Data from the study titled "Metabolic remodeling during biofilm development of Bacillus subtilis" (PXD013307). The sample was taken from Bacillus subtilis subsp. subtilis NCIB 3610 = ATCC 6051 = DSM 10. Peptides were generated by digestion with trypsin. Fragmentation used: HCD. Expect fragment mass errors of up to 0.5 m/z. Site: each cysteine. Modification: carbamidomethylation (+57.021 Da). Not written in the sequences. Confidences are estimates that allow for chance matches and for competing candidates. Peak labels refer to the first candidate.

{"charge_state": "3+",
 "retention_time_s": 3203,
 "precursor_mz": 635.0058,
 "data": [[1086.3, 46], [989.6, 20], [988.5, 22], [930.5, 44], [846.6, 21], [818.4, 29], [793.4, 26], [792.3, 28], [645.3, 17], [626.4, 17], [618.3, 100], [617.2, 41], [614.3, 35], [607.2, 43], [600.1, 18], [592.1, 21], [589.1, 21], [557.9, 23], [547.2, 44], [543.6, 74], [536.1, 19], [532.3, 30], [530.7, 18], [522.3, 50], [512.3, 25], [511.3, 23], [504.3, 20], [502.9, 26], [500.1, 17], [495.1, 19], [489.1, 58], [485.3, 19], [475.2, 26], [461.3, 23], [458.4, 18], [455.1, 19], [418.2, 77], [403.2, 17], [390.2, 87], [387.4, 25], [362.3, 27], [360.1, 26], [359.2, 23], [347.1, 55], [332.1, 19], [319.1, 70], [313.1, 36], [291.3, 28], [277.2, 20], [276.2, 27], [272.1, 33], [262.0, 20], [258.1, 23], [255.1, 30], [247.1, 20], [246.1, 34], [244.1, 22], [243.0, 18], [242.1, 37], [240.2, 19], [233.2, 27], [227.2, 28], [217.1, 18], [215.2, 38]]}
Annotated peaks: 291.3 (y3 +SGK), 362.3 (y4 +A), 461.3 (y5 +V), 532.3 (y6 +A), 645.3 (y7 +L), 792.3 (y8 +F), 988.5 (y10 +PV), 495.1 (y10++), 543.6 (y11++ +P), 215.2 (b2 +TL), 818.4 (b7)
Candidate peptides:
1) TLLNM[Oxidation]DNPPVFLAVASGK - 0.99
Mods: oxidation on M5 | Monoisotopic mass: 1901.9921 Da | Precursor mass error: +1.8 ppm | Protein match: Iron-sulfur cluster carrier protein (salA, P50863) | Protein positions: 98-115 | Protein's organism: Bacillus subtilis